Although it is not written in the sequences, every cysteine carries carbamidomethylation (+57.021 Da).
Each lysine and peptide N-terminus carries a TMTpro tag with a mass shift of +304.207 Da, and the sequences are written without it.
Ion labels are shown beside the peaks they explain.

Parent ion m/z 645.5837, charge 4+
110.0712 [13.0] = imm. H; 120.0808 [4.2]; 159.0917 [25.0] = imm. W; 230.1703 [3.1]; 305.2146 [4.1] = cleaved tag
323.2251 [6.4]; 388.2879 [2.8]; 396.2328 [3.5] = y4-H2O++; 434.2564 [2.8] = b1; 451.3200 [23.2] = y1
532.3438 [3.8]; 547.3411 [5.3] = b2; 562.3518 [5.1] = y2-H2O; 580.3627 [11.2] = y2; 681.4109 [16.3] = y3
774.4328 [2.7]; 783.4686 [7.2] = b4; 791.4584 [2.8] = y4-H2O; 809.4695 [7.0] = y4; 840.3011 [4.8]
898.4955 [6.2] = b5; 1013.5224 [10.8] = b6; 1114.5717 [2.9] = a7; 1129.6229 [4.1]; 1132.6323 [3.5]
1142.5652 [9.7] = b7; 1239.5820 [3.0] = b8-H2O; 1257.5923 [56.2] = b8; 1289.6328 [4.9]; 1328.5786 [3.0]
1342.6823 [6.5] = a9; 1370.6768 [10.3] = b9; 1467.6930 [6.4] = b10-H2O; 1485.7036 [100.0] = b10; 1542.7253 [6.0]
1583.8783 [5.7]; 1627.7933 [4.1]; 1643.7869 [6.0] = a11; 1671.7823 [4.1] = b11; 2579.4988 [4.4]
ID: ELVHDDEDIDWVQTEK (prob. 0.99)
PTMs: only the fixed ones
Elemental formula: C101[13C]14H177N23[15N]4O39
Calculated mass: 2578.3048 Da
Explained intensity: 85%
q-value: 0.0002
Taxon: Rattus norvegicus
Precursor neutral mass: 2578.306 Da

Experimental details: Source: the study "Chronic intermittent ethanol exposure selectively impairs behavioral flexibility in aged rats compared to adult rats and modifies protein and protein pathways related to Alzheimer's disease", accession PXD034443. Species: Rattus norvegicus. Sample details: material: hippocampus; time: aged (70 weeks old at start); tmt mix: ethanol gavage and water gavage rats; fraction: 10. Digestion: trypsin. Spectrometer: Q Exactive HF.